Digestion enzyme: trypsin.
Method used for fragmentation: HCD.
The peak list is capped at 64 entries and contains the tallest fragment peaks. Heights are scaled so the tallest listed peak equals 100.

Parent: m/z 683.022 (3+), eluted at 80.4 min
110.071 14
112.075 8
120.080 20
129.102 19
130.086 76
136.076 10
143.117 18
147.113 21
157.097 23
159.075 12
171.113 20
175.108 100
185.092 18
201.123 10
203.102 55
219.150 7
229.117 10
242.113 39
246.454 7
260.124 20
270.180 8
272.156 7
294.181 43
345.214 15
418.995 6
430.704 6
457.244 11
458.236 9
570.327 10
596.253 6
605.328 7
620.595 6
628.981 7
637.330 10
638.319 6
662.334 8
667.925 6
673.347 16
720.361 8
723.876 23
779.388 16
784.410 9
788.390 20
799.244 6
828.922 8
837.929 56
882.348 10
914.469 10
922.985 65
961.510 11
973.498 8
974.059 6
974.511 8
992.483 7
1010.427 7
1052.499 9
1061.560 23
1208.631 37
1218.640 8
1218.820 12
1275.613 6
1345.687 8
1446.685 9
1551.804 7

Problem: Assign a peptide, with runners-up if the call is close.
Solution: TTGIVETHFTFKDLYFK (confidence 0.99)

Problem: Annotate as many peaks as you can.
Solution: y1 (147.113); y2 (294.181); y3 (457.244); y4 (570.327); y8 (1061.560); y9 (1208.631); y10 (1345.687); y10^2 (673.347); y11^2 (723.876); y12^2 (788.390); y13^2 (837.929); y15^2 (922.985); y16^2 (973.498); b2 (203.102); b3 (260.124); y1-H2O (129.102); y1-NH3 (130.086); y12-H2O^2 (779.388); y13-H2O^2 (828.922); y15-NH3^2 (914.469); b2-H2O (185.092); b3-H2O (242.113); a2 (175.108); internal GI-CO (143.117); internal TG (159.075); internal GI (171.113); internal VE-CO (201.123); internal VE (229.117); internal GIV (270.180); imm(H) (110.071); imm(F) (120.080); imm(Y) (136.076)

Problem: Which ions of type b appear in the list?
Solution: b2 and b3.

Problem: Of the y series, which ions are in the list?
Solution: y1, y2, y3, y4, y8, y9, y10, y11, y12, y13, y15 and y16.